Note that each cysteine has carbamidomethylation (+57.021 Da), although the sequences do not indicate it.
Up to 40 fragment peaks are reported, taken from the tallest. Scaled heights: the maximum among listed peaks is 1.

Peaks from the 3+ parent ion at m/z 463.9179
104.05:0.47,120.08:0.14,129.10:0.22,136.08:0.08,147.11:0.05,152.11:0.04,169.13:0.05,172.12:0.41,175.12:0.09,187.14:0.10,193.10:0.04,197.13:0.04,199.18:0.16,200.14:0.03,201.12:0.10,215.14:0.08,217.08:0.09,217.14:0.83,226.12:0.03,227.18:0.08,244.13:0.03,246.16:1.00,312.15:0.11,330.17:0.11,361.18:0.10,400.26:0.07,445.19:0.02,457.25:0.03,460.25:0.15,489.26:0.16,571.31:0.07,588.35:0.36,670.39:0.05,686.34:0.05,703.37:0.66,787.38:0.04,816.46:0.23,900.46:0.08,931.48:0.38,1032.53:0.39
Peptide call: MLLTDIDKVDAR (prob. 0.99)
Mods: none | Chemical formula: C59H104N16O20S | Monoisotopic mass: 1388.7334 Da | Mass error: -1.1 ppm | Matched intensity: 77% | Cleavages seen: 9 of 11 | From protein: Annexin (A0A3Q0KHN3) | Location: 94-105 | Residues the ladder does not order: M1-L3
Peak annotations:
104.05  imm M
175.12  y1
187.14  internal-LT-CO
197.13  internal-LT-H2O
199.18  internal-LL-CO
215.14  internal-LT
217.08  internal-TD
217.14  a2
227.18  internal-LL
244.13  internal-DK
246.16  y2
312.15  internal-LTD-H2O
330.17  internal-LTD
361.18  y3
445.19  internal-TDID
460.25  y4
588.35  y5
686.34  y6-NH3
703.37  y6
816.46  y7
931.48  y8
1032.53  y9

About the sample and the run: Sampled organism(s): Schistosoma mansoni. Dissected worm fragments were sonicated, denatured with RapiGest, reduced, alkylated and trypsin-digested; 700 ng of peptides per run were separated over a 90 min gradient on a Q Exactive HF in positive mode with Top16 DDA. Proteins were subjected to digestion with trypsin. For these measurements the instrument was Q Exactive HF.